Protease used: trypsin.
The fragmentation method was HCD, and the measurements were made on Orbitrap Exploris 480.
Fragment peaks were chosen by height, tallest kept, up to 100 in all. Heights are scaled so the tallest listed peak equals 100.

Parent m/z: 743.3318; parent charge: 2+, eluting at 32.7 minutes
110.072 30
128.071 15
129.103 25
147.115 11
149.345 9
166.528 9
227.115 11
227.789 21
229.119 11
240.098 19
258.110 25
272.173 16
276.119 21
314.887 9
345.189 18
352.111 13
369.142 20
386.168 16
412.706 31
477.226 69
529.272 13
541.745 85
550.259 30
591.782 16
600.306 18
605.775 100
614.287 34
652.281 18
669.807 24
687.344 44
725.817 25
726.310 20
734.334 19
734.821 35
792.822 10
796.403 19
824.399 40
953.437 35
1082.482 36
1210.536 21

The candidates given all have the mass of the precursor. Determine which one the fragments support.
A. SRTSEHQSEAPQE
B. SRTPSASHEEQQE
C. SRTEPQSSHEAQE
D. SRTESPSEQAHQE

The answer is SRTPSASHEEQQE, option B. Match counts for b and y ions: 5 for A, 14 for B, 5 for C and 5 for D.

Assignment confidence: 0.99
Ions assigned: {"276.119": "y2", "345.189": "b3", "529.272": "b5", "600.306": "b6", "687.344": "b7", "824.399": "b8", "412.706": "b8^2", "953.437": "b9", "477.226": "b9^2", "1082.482": "b10", "541.745": "b10^2", "1210.536": "b11", "605.775": "b11^2", "669.807": "b12^2", "258.110": "y2-H2O", "386.168": "y3-H2O", "227.115": "b2-NH3", "796.403": "a8", "734.334": "precursor-H2O^2", "734.821": "precursor-NH3^2", "110.072": "H immonium"}